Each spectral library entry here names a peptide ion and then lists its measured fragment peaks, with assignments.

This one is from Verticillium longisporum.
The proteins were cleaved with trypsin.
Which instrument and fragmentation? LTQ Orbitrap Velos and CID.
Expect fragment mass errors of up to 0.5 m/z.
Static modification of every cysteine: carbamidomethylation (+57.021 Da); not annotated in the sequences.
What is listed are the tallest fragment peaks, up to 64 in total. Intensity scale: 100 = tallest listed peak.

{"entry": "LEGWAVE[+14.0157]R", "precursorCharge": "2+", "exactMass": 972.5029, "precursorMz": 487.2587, "Mz": [152.12, 175.22, 197.11, 201.11, 215.10, 216.28, 229.25, 243.07, 244.20, 283.39, 300.18, 301.30, 318.19, 373.16, 409.97, 417.43, 424.29, 430.98, 435.78, 440.52, 441.87, 442.81, 443.76, 446.59, 450.02, 453.42, 454.37, 458.18, 459.36, 465.16, 468.46, 469.43, 471.42, 475.76, 478.17, 479.00, 500.79, 501.44, 516.27, 525.22, 529.50, 557.25, 558.62, 565.62, 607.82, 615.78, 616.60, 656.23, 674.43, 675.47, 677.55, 731.42, 732.48, 799.32, 860.55], "intensity": [1, 5, 1, 3, 13, 1, 2, 19, 2, 2, 4, 2, 10, 1, 1, 10, 1, 3, 2, 1, 2, 1, 1, 1, 1, 2, 1, 12, 3, 1, 2, 12, 7, 2, 28, 2, 1, 3, 2, 2, 1, 4, 2, 2, 1, 15, 12, 5, 10, 1, 2, 100, 3, 5, 5], "assignment": ["", "y1", "", "", "a2", "", "", "b2", "", "", "", "", "y2", "", "", "y3", "", "y7²⁺", "", "", "", "", "", "", "", "", "", "a4", "", "", "", "", "y4-NH3", "", "prec-H2O²⁺", "", "", "", "", "", "", "b5", "", "", "", "", "", "", "y5", "y5 iso1", "", "y6", "y6 iso1", "b7", "y7"]}
Chance of being right: 90%